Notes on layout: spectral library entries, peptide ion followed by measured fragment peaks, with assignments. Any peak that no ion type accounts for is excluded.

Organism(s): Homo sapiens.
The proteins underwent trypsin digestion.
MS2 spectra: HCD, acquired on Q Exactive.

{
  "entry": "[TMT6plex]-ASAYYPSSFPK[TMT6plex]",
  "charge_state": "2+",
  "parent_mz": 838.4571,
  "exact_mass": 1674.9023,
  "mz": [473.33, 230.17, 622.34, 891.51, 785.40, 459.28, 388.24, 594.34, 757.41, 301.21, 376.28, 431.28, 1054.58, 620.40, 273.21, 120.08, 707.43, 1056.51, 136.08, 969.50, 794.47, 1203.60, 1217.65, 360.24],
  "intensity": [1000, 889, 719, 553, 494, 435, 244, 234, 233, 214, 200, 143, 128, 126, 122, 116, 106, 101, 88, 76, 70, 67, 65, 62],
  "ion": ["y2", "tag ion", "b4", "y6", "b5", "b3", "b2", "a4", "a5", "b1", "y1", "a3", "y7", "y3", "a1", "imm F", "y4", "b8", "imm Y", "b7", "y5", "b9", "y8", "a2"]
}
Assignment confidence: 99%

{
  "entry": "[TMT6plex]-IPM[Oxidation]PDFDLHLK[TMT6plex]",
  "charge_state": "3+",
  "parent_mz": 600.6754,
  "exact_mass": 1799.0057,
  "mz": [110.07, 230.17, 376.28, 489.36, 120.08, 343.25, 315.26, 626.42, 313.71, 213.09, 997.52, 587.34, 475.18, 251.15, 523.34, 735.43, 223.16, 104.05],
  "intensity": [1000, 658, 599, 447, 302, 279, 159, 154, 135, 122, 115, 96, 87, 86, 86, 71, 65, 63],
  "ion": ["imm H", "tag ion", "y1", "y2", "imm F", "b1", "a1", "y3", "y3++", "internal-PD", "b7-CH4SO", "b3", "internal-PDFD", "internal-LH", "b3-CH4SO", "b5-CH4SO", "internal-LH-CO", "imm M"]
}
Assignment confidence: 99%

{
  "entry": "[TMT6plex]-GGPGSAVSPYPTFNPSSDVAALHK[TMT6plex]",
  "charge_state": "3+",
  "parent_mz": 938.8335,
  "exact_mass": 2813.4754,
  "mz": [842.46, 513.34, 755.43, 656.36, 1102.58, 376.28, 1253.71, 768.49, 824.45, 626.42, 697.46, 1074.58, 585.32, 230.17, 460.22, 387.15, 233.13, 867.56, 199.11, 171.11, 181.10, 120.08, 727.43, 1069.62, 261.12, 814.46, 1156.66, 1367.75, 982.59, 344.21, 110.07, 257.17, 136.08, 185.09, 1561.79],
  "intensity": [1000, 853, 779, 765, 668, 553, 512, 410, 378, 364, 356, 340, 338, 331, 227, 226, 196, 186, 172, 168, 165, 154, 152, 147, 120, 116, 112, 107, 106, 102, 94, 89, 85, 80, 78],
  "ion": ["b8", "y2", "b7", "b6", "b10", "y1", "y10", "y5", "b8-H2O", "y3", "y4", "a10", "b5", "tag ion", "internal-PTFN", "internal-PSSD", "internal-PY-CO", "y6", "internal-PT", "internal-AV", "internal-PT-H2O", "imm F", "a7", "y8", "internal-PY", "a8", "y9", "y11", "y7", "b2", "imm H", "y2++", "imm Y", "internal-SP", "b14"]
}
Assignment confidence: 99%

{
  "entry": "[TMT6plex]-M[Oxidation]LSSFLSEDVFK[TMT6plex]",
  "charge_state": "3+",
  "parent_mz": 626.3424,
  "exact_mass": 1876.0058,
  "mz": [523.34, 376.28, 120.08, 230.17, 811.42, 664.35, 622.41, 747.43, 646.34, 737.44, 332.11, 600.36, 719.43, 793.41, 102.06, 924.51, 577.32],
  "intensity": [1000, 899, 785, 614, 479, 351, 194, 193, 191, 191, 168, 139, 137, 137, 121, 119, 109],
  "ion": ["y2", "y1", "imm F", "tag ion", "b5", "b4", "y3", "b5-CH4SO", "b4-H2O", "y4", "internal-SED", "b4-CH4SO", "y4-H2O", "b5-H2O", "imm E", "b6", "b3"]
}
Assignment confidence: 98%

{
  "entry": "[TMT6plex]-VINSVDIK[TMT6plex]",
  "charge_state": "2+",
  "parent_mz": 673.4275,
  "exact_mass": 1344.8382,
  "mz": [230.17, 489.36, 329.24, 857.50, 376.28, 301.24, 442.32, 1017.62, 604.39, 904.53, 643.40, 556.37, 790.49, 742.47, 703.46, 970.58, 414.33, 615.40],
  "intensity": [1000, 457, 426, 374, 300, 283, 166, 160, 140, 140, 123, 120, 82, 62, 54, 52, 41, 35],
  "ion": ["tag ion", "y2", "b1", "b6", "y1", "a1", "b2", "y7", "y3", "y6", "b4", "b3", "y5", "b5", "y4", "b7", "a2", "a4"]
}
Assignment confidence: 99%